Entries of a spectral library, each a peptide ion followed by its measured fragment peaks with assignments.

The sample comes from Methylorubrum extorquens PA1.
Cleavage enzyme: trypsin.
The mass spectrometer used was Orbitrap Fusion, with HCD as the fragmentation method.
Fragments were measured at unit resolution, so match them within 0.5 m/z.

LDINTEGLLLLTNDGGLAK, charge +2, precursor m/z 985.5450
201.2 24 a2 or y2-NH3
216.1 27
229.0 29
281.1 24
298.2 24
325.1 31
327.1 30
342.3 31 b3
411.1 31
421.3 27
425.2 25
445.4 43 y5
456.1 24
512.4 39
526.2 22
540.2 25
556.4 34
557.4 23 b5
598.0 46
612.4 24
613.3 27
628.3 23
649.1 23
653.4 26
674.5 31 y7
707.8 27
725.5 22 b7-H2O
738.4 33
739.7 27
743.5 29 b7
744.3 25
767.4 22
775.3 66
776.5 100
777.4 24
797.0 32
816.0 21
817.0 29
839.4 24
857.6 28
888.5 71 y9
889.5 66
890.4 26
909.6 27
912.1 31
913.8 21
918.3 21
935.1 31
940.0 37
955.3 21
959.5 22
968.4 53
971.8 28
976.6 28 precursor-H2O 2+
977.5 71
981.9 25
1001.7 92 y10
1002.7 47 y10 M+1
1114.7 65 y11
1115.8 48 y11 M+1
1199.7 28
1228.8 22
1284.7 27
1285.7 50
Assignment confidence: secure, 99%

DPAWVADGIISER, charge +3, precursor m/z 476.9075
120.2 11
136.3 6
143.2 8
157.1 4
159.1 8 Imm-W
171.1 5
173.1 5
175.2 25 y1
185.2 7 a2
199.1 5
213.3 7 b2
217.1 4
219.2 4
245.1 4
252.5 11
257.2 5
258.0 5
265.2 4
272.1 5
284.1 14 b3
286.1 12 y2-H2O
287.0 4
304.1 5 y2
311.2 4
312.3 11
355.1 12
356.1 5
361.3 4
374.0 6
389.2 6
391.2 80 y3
392.2 9 y3 M+1
399.2 4
401.1 6
403.3 4
408.9 5
410.1 4
426.1 7
437.4 4
442.3 5
454.3 7
455.5 5
458.5 13
459.4 8
467.3 5
470.3 16 b4
487.3 5
490.5 4
497.2 4
504.3 100 y4
505.3 18 y4 M+1
506.1 5
525.2 5
541.3 5
550.9 5
569.4 18 b5
594.4 4
596.3 5
640.4 7 b6
740.4 8
755.5 5 b7
789.5 5 y7
812.4 20 b8
813.4 9 b8 M+1
Assignment confidence: secure, 99%

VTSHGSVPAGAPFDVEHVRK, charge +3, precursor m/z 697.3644
120.2 13 Imm-F
155.0 10
169.0 18
185.2 10
221.1 100
226.2 12
249.1 33
270.1 11 b3-H2O or y4 2+
343.7 13
360.3 14
411.2 11
441.8 22 y7 2+
447.3 15 b10 2+
490.7 12
500.0 79
519.3 10
539.3 16 y4
540.6 14
563.8 62 b17 3+ or y9 2+
564.8 30
590.3 18
596.1 14
597.2 17
602.1 17
605.0 10 b13 2+
627.4 11
631.2 28
650.3 14 b7-H2O or y5-H2O
652.6 10
664.5 24 y19 3+
668.3 22 y5 or b7
686.3 25
687.8 13
691.4 39 precursor-H2O 3+
711.9 15 y13 2+ or b15 2+
712.5 25
735.7 13
767.6 11 y6 or b16-H2O 2+
794.3 10
799.9 25
820.5 21
833.9 18 y16 2+
857.4 36
858.1 18
882.5 16 y7
893.7 14
901.5 18
904.1 13
913.2 36
914.2 10
921.9 76
922.6 22
941.4 12
946.1 20
947.4 15
964.5 19 b11
965.6 18
977.4 10
998.6 26
999.6 14
1074.5 12
1075.6 11
1126.8 22 y9
1127.7 17 y9 M+1
Assignment confidence: secure, 99%

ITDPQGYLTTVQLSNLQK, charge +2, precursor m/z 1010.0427
129.2 8 y1-H2O
147.1 7 y1
226.1 28
230.1 7
257.2 6 y2-H2O
258.2 7 y2-NH3
272.1 23
275.1 6 y2
283.1 14
312.2 9 b3-H2O
315.1 5
330.1 5 b3
341.0 6
388.2 8 y3
398.2 5
418.2 10
446.2 13
502.3 15 y4
531.2 7
555.2 9 b5
556.3 5
559.4 15
561.2 9
589.3 30 y5
612.3 10 b6
662.4 8
674.3 6
702.5 22 y6
703.4 6 y6 M+1
708.4 7
757.4 9 b7-H2O
775.4 33 b7
776.4 8 b7 M+1
788.4 6
796.6 6
802.0 6
813.6 12 y7-NH3
827.2 6
828.1 7
830.5 36 y7
836.4 10
837.1 10
842.4 5
844.1 5
845.7 100 y15 2+
888.5 12 b8
894.6 6
910.8 6
921.9 6
929.6 19 y8
930.6 7 y8 M+1
988.5 5
989.6 6 b9
1001.4 7
1004.0 7
1030.6 28 y9
1031.5 8 y9 M+1
1131.7 52 y10
1132.6 13 y10 M+1
1244.8 47 y11
1245.7 13 y11 M+1
1407.9 9 y12
1464.9 28 y13
1465.8 12 y13 M+1
Assignment confidence: secure, 99%

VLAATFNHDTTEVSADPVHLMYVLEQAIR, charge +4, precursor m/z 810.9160
175.2 10 y1
185.1 83 a2
213.2 48 b2
284.1 14 b3
285.1 7
288.0 9 y2
378.1 7
487.3 15 y4
577.4 6
593.1 7
616.3 19 y5
633.5 6
642.3 10
650.8 7 b12 2+
656.4 8
687.1 28 y11 2+
688.0 14
729.5 29 y6
741.3 8
758.6 6
769.5 7
785.0 64 y13 2+
786.0 11
787.3 15
807.1 14
807.9 16
822.5 7
828.6 16 y7
829.7 7 y7 M+1
842.4 18 y14 2+ or y22 3+
874.1 7
878.1 14 y15 2+
880.6 10
921.8 54 y16 2+
922.7 11
923.8 7
929.6 8
944.8 7
963.3 16
971.3 12 y17 2+
980.9 8
986.6 25 y26 3+
987.3 11
991.6 20 y8
992.7 8 y8 M+1
1004.4 29
1005.0 17
1010.3 100 y27 3+
1011.1 41
1011.9 10
1019.8 10
1042.3 8
1043.2 8
1059.9 7 b20 2+
1071.5 9
1089.6 9
1122.7 32 y9
1123.8 13 y9 M+1
1125.8 16 b21 2+
1136.9 9 y20 2+
1194.1 11 y21 2+
1195.0 10
1235.7 18 y10
1372.8 8 y11
Assignment confidence: secure, 99%

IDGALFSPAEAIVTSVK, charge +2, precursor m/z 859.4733
120.1 5 Imm-F
199.1 5
229.2 8 b2 or y2-NH3
233.1 5
242.1 12
244.0 45
286.0 31 b3
311.1 7
312.1 15
329.2 27 a4
330.1 5
333.2 7 y3
339.1 13 b4-H2O
356.4 4
357.1 91 b4
358.2 11 b4 M+1
369.1 6
376.1 5
389.1 5
391.1 7
399.2 5
424.2 6
425.3 22
426.1 21
434.3 16 y4
442.2 12 a5
444.2 7
458.8 9
459.4 9 y9 2+
460.2 4
470.2 15 b5
476.2 17
486.2 12
504.2 22
505.1 5
508.1 13 y10 2+
533.3 18 y5
539.3 12
546.5 5
569.4 5
572.4 6
573.3 8
589.3 6 a6
591.3 4
616.0 8 y12-H2O 2+
617.3 10 b6
646.4 8 y6
668.5 5
686.3 5 b7-H2O
704.4 5 b7
717.6 8
751.5 5
846.5 6 y8
851.2 6
868.3 4
917.5 5 y9
1014.6 100 y10
1015.7 19 y10 M+1
1101.6 71 y11
1102.7 28 y11 M+1
1230.6 5 y12-H2O
1248.7 52 y12
1249.7 23 y12 M+1
1361.9 10 y13
Assignment confidence: secure, 99%